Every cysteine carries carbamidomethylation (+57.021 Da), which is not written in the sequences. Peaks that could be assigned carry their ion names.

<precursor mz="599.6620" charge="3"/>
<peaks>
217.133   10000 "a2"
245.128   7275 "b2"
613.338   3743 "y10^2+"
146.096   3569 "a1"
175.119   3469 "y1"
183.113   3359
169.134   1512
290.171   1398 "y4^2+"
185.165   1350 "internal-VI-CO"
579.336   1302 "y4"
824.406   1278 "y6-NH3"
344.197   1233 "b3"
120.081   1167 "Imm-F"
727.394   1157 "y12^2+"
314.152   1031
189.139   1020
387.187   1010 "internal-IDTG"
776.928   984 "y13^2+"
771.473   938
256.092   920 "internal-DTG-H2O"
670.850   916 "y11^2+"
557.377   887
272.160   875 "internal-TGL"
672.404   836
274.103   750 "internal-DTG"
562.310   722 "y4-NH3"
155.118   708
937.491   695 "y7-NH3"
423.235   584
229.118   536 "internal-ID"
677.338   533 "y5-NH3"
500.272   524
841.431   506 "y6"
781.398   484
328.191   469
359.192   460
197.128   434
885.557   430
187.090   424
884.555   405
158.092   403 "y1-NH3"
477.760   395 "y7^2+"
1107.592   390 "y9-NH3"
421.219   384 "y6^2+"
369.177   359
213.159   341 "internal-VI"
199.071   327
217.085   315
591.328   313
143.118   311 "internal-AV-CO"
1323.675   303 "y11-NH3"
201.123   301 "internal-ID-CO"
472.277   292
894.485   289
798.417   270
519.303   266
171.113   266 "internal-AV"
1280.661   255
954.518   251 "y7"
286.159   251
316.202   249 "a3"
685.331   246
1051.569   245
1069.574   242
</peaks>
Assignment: (+26)-FAVIDTGLIFDTFRR
Match confidence: fairly confident
Other contenders: nothing close
Precursor mass error: +1.1 ppm | Cleavages seen: 8 of 14 | Protein: Outer membrane protein, putative (TDE_2602, Q73JH3) | Residues: 27-41 | Protein's organism: Treponema denticola | Measured neutral mass: 1795.964 Da | Stretches of unproven order: F1-A2, T6-L8, F10-D11, T12-R14

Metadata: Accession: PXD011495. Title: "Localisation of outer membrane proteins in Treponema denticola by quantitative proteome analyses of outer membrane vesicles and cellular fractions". Species sampled: Treponema denticola ATCC 35405. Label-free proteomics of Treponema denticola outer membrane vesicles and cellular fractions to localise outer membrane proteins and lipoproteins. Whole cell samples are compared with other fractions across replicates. The sample: strain: ATCC 35405. The digesting enzyme was trypsin. MS used: Q Exactive.